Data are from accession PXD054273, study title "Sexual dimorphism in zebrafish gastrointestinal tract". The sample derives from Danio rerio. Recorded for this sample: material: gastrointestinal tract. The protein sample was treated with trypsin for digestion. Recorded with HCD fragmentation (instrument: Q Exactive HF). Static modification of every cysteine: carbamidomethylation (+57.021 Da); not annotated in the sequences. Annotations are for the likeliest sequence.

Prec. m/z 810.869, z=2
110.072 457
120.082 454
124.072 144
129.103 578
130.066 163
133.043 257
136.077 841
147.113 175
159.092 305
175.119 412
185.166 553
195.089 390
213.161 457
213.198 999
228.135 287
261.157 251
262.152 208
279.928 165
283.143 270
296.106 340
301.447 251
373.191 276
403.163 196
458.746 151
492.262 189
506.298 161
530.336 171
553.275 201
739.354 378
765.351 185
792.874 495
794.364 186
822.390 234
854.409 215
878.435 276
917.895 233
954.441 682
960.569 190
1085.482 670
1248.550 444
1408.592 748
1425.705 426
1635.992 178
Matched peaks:
175.119	y1 +R
553.275	y4 +SQY
739.354	y5 +W
954.441	y7 +TN
1085.482	y8 +M
1248.550	y9 +Y
1408.592	y10 +C
213.161	b2 +LV
373.191	b3 +C
185.166	a2
133.043	Imm-C(cam)
136.077	Imm-Y
159.092	Imm-W
Hits:
* LVCYMTNWSQYR (99%)
Bond coverage: 7 of 11
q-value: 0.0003
Residues the ladder does not order: L1-V2, T6-N7, S9-Y11